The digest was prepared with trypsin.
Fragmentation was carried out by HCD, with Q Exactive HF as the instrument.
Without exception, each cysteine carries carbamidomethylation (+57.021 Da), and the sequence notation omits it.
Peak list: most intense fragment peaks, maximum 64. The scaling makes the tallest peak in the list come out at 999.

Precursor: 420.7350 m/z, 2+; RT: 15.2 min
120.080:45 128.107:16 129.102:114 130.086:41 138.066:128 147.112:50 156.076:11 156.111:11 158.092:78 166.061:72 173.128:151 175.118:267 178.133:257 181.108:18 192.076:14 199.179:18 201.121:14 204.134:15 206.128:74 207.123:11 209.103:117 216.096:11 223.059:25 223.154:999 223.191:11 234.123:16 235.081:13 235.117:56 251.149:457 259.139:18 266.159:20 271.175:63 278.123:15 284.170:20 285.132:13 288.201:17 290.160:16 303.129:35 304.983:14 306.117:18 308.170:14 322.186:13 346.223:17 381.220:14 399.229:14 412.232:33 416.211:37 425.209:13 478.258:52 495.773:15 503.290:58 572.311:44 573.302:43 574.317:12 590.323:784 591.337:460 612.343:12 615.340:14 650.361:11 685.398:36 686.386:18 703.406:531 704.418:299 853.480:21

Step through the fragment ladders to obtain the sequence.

For the precursor at m/z 420.7350 in charge state 2+, the neutral mass is 839.455 Da.

The y ions, taken from the C-terminus, build up from water plus a proton (19.018):
y1 175.118: +156.100 = R
y2 288.201: +113.083 = L/I
y4 503.290: +215.089 = a gap consistent with N + T, or Q + S
y5 590.323: +87.033 = S
y6 703.406: +113.083 = L/I
Delta (MH+ - last y): 137.06 = H

Start at 1.007 (a proton) and follow the b series from the N-terminus:
b2 251.149: +250.142 = a gap consistent with H + L/I
b4 425.209: +174.060 = tentatively S + S
MH+ minus water minus the last b ion: 397.24 = an open gap

b 425.209 plus y 503.290 differs from the neutral mass plus two protons by 87.03 = S
b 425.209 plus y 288.201 differs from the neutral mass plus two protons by 128.06 = Q

The peptide matched here is HLSSQLR; its mass is calculated as 839.461 Da. Telling L from I takes more than these masses.

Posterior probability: 99%
What each peak is: 158.092 -> y1-NH3 | 173.128 -> int LS-CO | 175.118 -> y1 | 201.121 -> int LS | 216.096 -> int SQ | 223.154 -> a2 | 251.149 -> b2 | 271.175 -> y2-NH3 | 288.201 -> y2 | 303.129 -> int SSQ | 399.229 -> y3-NH3 | 416.211 -> int LSSQ | 425.209 -> b4 | 503.290 -> y4 | 572.311 -> y5-H2O | 573.302 -> y5-NH3 | 590.323 -> y5 | 685.398 -> y6-H2O | 686.386 -> y6-NH3 | 703.406 -> y6